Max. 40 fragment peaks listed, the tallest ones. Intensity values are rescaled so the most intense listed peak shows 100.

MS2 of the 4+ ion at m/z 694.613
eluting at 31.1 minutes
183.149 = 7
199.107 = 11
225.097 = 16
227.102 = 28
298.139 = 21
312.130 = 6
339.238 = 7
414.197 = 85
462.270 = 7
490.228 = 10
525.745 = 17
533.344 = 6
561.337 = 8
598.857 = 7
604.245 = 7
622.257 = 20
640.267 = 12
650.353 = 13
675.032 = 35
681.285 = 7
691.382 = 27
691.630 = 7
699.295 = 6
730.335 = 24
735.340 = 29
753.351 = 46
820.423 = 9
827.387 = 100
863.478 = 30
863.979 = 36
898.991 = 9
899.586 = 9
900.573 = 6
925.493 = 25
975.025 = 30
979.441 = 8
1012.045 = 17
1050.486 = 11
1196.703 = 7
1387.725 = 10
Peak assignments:
* 730.335 = y6
* 827.387 = y7
* 414.197 = y7^2
* 1387.725 = y13
* 863.478 = y16^2
* 898.991 = y17^2
* 1012.045 = y19^2
* 675.032 = y19^3
* 225.097 = b2
* 312.130 = b3
* 640.267 = b7
* 753.351 = b8
* 979.441 = b10
* 490.228 = b10^2
* 1050.486 = b11
* 525.745 = b11^2
* 820.423 = b17^2
* 925.493 = b19^2
* 975.025 = b20^2
* 650.353 = b20^3
* 622.257 = b7-H2O
* 735.340 = b8-H2O
* 199.107 = internal-PE-CO
* 227.102 = internal-PE
* 298.139 = internal-PEA
* 339.238 = internal-PLK
* 462.270 = internal-PPGPL
* 533.344 = internal-PLKPP
* 561.337 = internal-PPGPLV
* 681.285 = internal-PPDQQD
* 863.979 = y16^2 iso1
Best candidate: SHSGPSSLPEAPLKPPGPLVPPDQQDK
Chance of being right: 90%
Formula: C123H195N33O40; Cleavages seen: 11 of 26; Precursor neutral mass: 2774.423 Da; Stretches of unproven order: S1-H2, G4-S7, P9-E10, P12-K14, P15-G17, P18-L19, P22-K27

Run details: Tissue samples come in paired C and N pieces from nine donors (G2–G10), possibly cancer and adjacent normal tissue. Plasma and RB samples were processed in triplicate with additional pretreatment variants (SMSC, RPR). Digested with trypsin. The peptide ions were fragmented by HCD.